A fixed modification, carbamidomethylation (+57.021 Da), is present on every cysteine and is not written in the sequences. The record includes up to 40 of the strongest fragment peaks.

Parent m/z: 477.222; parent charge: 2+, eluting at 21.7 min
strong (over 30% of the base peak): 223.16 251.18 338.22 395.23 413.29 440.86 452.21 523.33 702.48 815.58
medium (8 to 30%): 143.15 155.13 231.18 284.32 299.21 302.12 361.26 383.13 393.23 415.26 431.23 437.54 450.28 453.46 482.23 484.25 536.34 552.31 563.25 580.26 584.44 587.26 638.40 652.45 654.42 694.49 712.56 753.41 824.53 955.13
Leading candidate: EATEANYR (0.99)
Mods: none; Chemical formula: C39H60N12O16; Bonds covered: 6 of 7; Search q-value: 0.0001; Protein's organism: Leishmania donovani; Neutral mass: 952.429 Da; Order taken from the database: Y7-R8
Peak assignments: 302.12 b3; 338.22 y2; 431.23 b4; 452.21 y3; 484.25 b5-H2O; 523.33 y4; 652.45 y5; 753.41 y6; 824.53 y7

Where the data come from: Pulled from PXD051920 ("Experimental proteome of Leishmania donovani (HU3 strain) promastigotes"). Sample: Leishmania donovani. Sample details: strain: HU3; material: promastigote cells; time: mid-logarithmic growth phase; medium: RPMI with 10% fetal bovine serum and hemin. enzyme=trypsin. Data acquired on LTQ Orbitrap Velos. The fragment scans are low resolution (about ±0.5 m/z).